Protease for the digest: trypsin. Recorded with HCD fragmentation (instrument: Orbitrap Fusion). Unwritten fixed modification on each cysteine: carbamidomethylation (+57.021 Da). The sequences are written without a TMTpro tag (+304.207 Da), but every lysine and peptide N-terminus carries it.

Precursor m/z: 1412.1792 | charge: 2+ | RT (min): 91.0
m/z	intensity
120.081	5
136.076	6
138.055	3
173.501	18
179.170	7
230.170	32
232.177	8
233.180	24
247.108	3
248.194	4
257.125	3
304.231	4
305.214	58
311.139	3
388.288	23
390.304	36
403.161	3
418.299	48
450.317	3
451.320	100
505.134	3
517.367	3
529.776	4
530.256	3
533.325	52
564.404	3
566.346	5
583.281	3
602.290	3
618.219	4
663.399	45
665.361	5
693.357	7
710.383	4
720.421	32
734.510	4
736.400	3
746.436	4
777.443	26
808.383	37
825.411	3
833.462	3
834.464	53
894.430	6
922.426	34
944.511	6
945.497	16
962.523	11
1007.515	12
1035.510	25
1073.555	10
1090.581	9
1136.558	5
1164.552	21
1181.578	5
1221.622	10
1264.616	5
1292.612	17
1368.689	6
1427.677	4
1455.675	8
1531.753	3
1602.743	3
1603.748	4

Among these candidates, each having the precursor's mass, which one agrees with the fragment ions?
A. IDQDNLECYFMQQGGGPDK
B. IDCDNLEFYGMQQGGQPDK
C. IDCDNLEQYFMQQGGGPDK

It is C, IDCDNLEQYFMQQGGGPDK. For the b and y ions, the match counts are 16 for A, 10 for B and 21 for C.

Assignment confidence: firm, 99%
Peak identities:
- imm(F), 120.081
- imm(Y), 136.076
- int. QQ, 257.125
- tag ion, 305.214
- int. YF, 311.139
- a(1), 390.304
- b(1), 418.299
- y(1), 451.320
- int. DCDN, 505.134
- b(2), 533.325
- y(2), 566.346
- y(3), 663.399
- a(3), 665.361
- b(3), 693.357
- y(4), 720.421
- y(5), 777.443
- b(4), 808.383
- y(6), 834.464
- a(5), 894.430
- b(5), 922.426
- y(7)-H2O, 944.511
- y(7)-NH3, 945.497
- y(7), 962.523
- a(6), 1007.515
- b(6), 1035.510
- y(8)-NH3, 1073.555
- y(8), 1090.581
- a(7), 1136.558
- b(7), 1164.552
- y(9), 1221.622
- a(8), 1264.616
- b(8), 1292.612
- y(10), 1368.689
- a(9), 1427.677
- b(9), 1455.675
- y(11), 1531.753
- b(10), 1602.743
- b(10) iso1, 1603.748